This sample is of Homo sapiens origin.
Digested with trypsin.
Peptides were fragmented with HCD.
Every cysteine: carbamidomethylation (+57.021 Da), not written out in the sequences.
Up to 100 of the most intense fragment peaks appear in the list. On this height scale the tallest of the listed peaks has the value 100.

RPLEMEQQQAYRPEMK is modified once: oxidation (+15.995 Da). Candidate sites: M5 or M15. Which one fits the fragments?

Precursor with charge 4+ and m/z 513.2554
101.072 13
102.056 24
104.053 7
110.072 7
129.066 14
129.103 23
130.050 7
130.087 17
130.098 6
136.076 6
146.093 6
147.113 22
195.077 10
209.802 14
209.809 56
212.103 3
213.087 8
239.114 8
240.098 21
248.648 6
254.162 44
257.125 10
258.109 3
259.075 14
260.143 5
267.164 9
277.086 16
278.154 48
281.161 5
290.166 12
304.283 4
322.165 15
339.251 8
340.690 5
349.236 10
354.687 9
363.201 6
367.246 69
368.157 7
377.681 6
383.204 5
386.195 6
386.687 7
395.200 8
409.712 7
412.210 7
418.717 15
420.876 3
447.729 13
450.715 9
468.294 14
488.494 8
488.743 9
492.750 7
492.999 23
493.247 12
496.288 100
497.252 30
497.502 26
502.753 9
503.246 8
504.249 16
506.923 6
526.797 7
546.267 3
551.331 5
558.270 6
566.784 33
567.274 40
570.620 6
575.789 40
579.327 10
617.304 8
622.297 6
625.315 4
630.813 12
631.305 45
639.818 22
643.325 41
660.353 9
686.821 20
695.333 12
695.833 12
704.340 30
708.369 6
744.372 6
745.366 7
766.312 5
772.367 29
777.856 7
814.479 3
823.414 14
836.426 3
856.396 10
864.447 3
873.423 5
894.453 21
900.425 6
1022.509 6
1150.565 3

The modification must be on M5, not on M15, to fit y(2) at 278.154, y(9)^2 at 575.789 and b(5) at 643.325. M5 is the modified position, so the peptide reads RPLEM(ox)EQQQAYRPEMK.

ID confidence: firm
What each peak is: 101.07 immonium Q, 102.06 immonium E, 104.05 immonium M, 129.10 y(1)-H2O, 130.09 y(1)-NH3, 136.08 immonium Y, 147.11 y(1), 240.10 internal EQ-H2O, 248.65 b(4)^2, 254.16 b(2), 257.13 internal QQ, 258.11 internal EQ, 259.08 internal EM(ox)-H2O, 260.14 y(2)-H2O, 277.09 internal EM(ox), 278.15 y(2), 322.17 b(5)^2, 339.25 a(3), 349.24 b(3)-H2O, 367.25 b(3), 377.68 b(6)-H2O^2, 383.20 internal RPE, 386.69 b(6)^2, 412.21 y(6)^2, 447.73 y(7)^2, 450.72 b(7)^2, 468.29 a(4), 496.29 b(4), 497.25 precursor-CH4SO^4, 497.50 precursor-CH4SO^4+i, 502.75 y(8)-H2O^2, 503.25 y(8)-NH3^2, 504.25 y(4), 546.27 internal YRPE, 566.78 y(9)-H2O^2, 567.27 y(9)-NH3^2, 575.79 y(9)^2, 579.33 b(5)-CH4SO, 625.32 b(5)-H2O, 630.81 y(10)-H2O^2, 631.31 y(10)-NH3^2, 639.82 y(10)^2, 643.33 b(5), 660.35 y(5), 686.82 b(11)-H2O^2, 695.33 y(11)-H2O^2, 695.83 y(11)-H2O^2+i, 704.34 y(11)^2, 708.37 b(6)-CH4SO, 744.37 a(6), 772.37 b(6), 777.86 y(12)^2, 823.41 y(6), 836.43 b(7)-CH4SO, 894.45 y(7), 900.43 b(7), 1022.51 y(8), 1150.57 y(9)